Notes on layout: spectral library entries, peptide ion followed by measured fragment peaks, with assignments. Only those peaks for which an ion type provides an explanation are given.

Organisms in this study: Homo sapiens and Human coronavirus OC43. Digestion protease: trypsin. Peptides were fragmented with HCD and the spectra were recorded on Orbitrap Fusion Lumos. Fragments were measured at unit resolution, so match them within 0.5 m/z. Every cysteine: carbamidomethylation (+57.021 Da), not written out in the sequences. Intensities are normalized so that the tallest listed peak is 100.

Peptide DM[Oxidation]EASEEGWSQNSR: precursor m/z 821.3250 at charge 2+
1379.80 59% [y12] | 1251.73 20% [y11 iso1] | 1250.62 57% [y11] | 1180.65 25% [y10 iso1] | 1179.60 100% [y10] | 1092.59 36% [y9] | 964.55 17% [y8 iso1] | 963.50 59% [y8] | 834.69 97% [y7] | 777.33 27% [y6]
592.17 17% [y5 iso1] | 591.23 70% [y5] | 504.18 14% [y4] | 463.23 19% [b4] | 392.15 63% [b3] | 374.14 21% [b3-18] | 263.06 68% [b2] | 262.23 19% [y2]
Posterior probability: 99%

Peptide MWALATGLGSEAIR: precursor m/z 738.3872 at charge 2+
1159.69 26% [y12 iso1] | 1158.62 100% [y12] | 1088.44 33% [y11 iso1] | 1087.57 63% [y11] | 974.46 80% [y10] | 957.59 24% [y10-17] | 903.71 99% [y9] | 802.55 85% [y8] | 745.34 22% [y7] | 389.23 93% [b3]
318.17 54% [b2] | 290.29 80% [a2] | 175.12 35% [y1] | 159.12 58% [immonium W] | 157.09 41% [y1-18]
Posterior probability: 99%